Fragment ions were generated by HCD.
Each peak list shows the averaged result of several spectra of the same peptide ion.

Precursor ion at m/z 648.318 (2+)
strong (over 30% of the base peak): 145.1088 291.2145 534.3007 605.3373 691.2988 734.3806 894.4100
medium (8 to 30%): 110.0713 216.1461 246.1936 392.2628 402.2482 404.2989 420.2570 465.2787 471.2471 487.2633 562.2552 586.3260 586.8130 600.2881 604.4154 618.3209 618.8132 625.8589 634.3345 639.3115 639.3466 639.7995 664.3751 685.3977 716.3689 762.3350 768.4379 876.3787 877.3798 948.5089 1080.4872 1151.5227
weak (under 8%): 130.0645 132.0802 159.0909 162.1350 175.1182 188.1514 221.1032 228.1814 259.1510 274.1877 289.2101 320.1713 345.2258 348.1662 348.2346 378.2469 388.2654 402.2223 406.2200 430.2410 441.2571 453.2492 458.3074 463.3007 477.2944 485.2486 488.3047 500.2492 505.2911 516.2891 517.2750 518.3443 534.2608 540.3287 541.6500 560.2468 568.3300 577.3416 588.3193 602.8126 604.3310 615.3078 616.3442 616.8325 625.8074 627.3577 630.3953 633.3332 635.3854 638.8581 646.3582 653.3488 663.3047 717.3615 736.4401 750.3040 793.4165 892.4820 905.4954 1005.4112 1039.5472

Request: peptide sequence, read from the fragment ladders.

The precursor has m/z 648.318 and charge 2+, which gives a neutral mass of 1294.621 Da.

With water plus a proton (19.018) as the starting point, the y ladder from the C-terminus reads:
y1 291.2145: +272.1967 = K(+144.10)
y2 420.2570: +129.0425 = E
y3 534.3007: +114.0437 = N
y4 605.3373: +71.0366 = A
y5 734.3806: +129.0433 = E
y 894.4100: +160.0294 = a gap that may be C + G (this step gives no order)
y 1080.4872: +186.0772 = W
Interval from the last y ion to the full peptide (MH+): 215.14 = A with the terminal +144.10

b ladder, starting at 1.007 for a proton, read from the N-terminus:
b1 216.1461: +215.1388 = A with the terminal +144.10
b2 402.2223: +186.0762 = W
b 562.2552: +160.0329 = a gap that may be C + G (this step gives no order)
b 691.2988: +129.0436 = E
b 762.3350: +71.0362 = A
b 876.3787: +114.0437 = N
b 1005.4112: +129.0325 = E
The last b ion falls 272.21 short of MH+ minus water, which corresponds to K(+144.10)

So far the sequence reads (itraq4)-AW[160.0329]EANEK(itraq4), with masses in place of the unread parts.

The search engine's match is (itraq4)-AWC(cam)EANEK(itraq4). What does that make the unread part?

C(cam) weighs 160.031, for the gap of 160.0329.
Its calculated mass is 1294.622 Da, and the precursor gives 1294.621.

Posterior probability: 99%
Ions assigned: 291.2145 = y(1) +K(itraq4); 420.2570 = y(2) +E; 534.3007 = y(3) +N; 605.3373 = y(4) +A; 734.3806 = y(5) +E; 894.4100 = y(6) +C(cam); 1080.4872 = y(7) +W; 216.1461 = b(1) +(itraq4)-A; 402.2223 = b(2) +W; 562.2552 = b(3) +C(cam); 691.2988 = b(4) +E; 762.3350 = b(5) +A; 876.3787 = b(6) +N; 1005.4112 = b(7) +E; 274.1877 = y(1)-NH3; 402.2482 = y(2)-H2O; 516.2891 = y(3)-H2O; 517.2750 = y(3)-NH3; 716.3689 = y(5)-H2O; 877.3798 = y(6)-NH3; 188.1514 = a(1); 534.2608 = a(3); 663.3047 = a(4); 639.3115 = prec-H2O 2+; 639.7995 = prec-NH3 2+; 159.0909 = imm W; 145.1088 = cleaved tag; 717.3615 = y(5)-H2O isotope